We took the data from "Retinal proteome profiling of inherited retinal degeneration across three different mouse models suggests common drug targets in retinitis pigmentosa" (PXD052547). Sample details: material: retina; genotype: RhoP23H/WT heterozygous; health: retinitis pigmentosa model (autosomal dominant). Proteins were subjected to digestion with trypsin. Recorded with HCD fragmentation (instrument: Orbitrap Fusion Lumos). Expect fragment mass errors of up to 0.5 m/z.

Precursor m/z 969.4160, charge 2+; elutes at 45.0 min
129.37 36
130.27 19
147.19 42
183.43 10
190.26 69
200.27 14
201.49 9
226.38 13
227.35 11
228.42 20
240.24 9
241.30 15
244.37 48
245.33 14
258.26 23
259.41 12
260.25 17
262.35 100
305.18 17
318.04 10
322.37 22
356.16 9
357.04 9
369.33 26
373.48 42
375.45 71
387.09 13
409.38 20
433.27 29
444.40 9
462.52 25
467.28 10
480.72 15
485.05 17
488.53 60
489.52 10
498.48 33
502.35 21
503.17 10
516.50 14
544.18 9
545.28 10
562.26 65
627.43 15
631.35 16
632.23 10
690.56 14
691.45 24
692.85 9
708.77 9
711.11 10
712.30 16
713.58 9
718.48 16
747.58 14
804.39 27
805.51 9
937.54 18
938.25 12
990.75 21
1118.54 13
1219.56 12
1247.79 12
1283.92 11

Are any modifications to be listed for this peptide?
Yes (acetylation on the N-terminus and oxidation on M1).

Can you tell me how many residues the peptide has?
The peptide has 17 residues.

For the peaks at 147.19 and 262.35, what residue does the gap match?
The residue mass of aspartate (D) is 115.03, which matches the gap of 115.16.

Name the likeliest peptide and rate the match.
(ac)-M(ox)DQEEEKGEGGSDLLDK, confident, 99%

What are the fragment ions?
  262.35 y2
  375.45 y3
  190.26 b1
  562.26 b4
  488.53 y4
  244.37 y2-H2O
  147.19 y1
  129.37 y1-H2O
  433.27 b3
  804.39 y8
  691.45 b5
  990.75 y10
  305.18 b2
  690.56 y6
  747.58 y7
  1118.54 y11
  1247.79 y12
  545.28 b4-NH3
  489.52 y4+i
  805.51 y8+i

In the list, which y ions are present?
y1, y2, y3, y4, y6, y7, y8, y10, y11 and y12.

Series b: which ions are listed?
b1, b2, b3, b4 and b5.

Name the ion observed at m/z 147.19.
m/z 147.19 is y1: the last residue (K), charge 1+.

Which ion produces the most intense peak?
The ion at m/z 262.35 is y2, corresponding to the last 2 residues (DK), charge 1+.